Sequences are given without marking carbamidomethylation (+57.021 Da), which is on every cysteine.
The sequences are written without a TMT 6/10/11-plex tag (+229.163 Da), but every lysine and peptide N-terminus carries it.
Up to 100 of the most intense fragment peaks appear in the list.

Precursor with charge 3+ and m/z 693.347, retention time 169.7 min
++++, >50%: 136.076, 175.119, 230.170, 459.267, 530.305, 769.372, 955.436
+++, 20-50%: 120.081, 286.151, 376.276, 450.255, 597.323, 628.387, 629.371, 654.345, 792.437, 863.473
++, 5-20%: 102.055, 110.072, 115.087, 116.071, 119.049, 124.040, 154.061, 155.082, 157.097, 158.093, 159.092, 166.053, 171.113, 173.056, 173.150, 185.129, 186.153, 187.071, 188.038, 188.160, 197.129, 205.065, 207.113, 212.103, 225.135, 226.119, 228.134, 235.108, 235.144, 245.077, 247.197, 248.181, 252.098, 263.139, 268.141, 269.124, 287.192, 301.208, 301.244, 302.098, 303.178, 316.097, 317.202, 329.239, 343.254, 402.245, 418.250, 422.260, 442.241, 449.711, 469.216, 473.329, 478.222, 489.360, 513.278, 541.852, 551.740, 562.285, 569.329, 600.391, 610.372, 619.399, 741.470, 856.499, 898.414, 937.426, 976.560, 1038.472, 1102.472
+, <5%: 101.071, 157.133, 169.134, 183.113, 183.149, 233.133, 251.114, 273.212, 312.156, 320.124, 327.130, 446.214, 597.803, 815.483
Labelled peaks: {"y1+ +R": 175.119, "y2+ +Q": 303.178, "y3+ +V": 402.245, "y4+ +G": 459.267, "y5+ +A": 530.305, "y6+ +V": 629.371, "y7+ +Y": 792.437, "y8+ +A": 863.473, "y9+ +L": 976.560, "b1+ +G": 287.192, "b2+ +Y": 450.255, "b3+ +F": 597.323, "b4+ +G": 654.345, "b5+ +D": 769.372, "b6+ +E": 898.414, "b7+ +G": 955.436, "b8+ +M[+15.9949]": 1102.472, "y1-NH3+": 158.093, "y2-NH3+": 286.151, "y4-NH3+": 442.241, "y5-NH3+": 513.278, "b7-H2O+": 937.426, "b8-CH4SO+": 1038.472, "a2+": 422.260, "a3+": 569.329, "internal GV": 157.097, "internal LA-CO": 157.133, "internal VA": 171.113, "internal GD": 173.056, "internal LA": 185.129, "internal EG": 187.071, "internal GM[+15.9949]": 205.065, "internal AY-CO": 207.113, "internal VQ": 228.134, "internal AY": 235.108, "internal YV-CO": 235.144, "internal DE": 245.077, "internal YV": 263.139, "internal GDE": 302.098, "internal FGD": 320.124, "imm. Q": 101.071, "imm. E": 102.055, "imm. F": 120.081, "imm. Y": 136.076, "tag ion": 230.170}
Candidate: GYFGDEGM[+15.9949]LAYVAGVQR
Reliability: high, 99%
PTMs: oxidation on M8 | Calculated monoisotopic mass: 2077.0142 Da | Matched intensity: 68% | Bond coverage: 16 of 16 | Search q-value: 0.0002 | Neutral mass: 2077.019 Da | Order taken from the database: none

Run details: Protein cleavage by trypsin. Tandem mass spectra were obtained on Q Exactive HF by means of HCD fragmentation.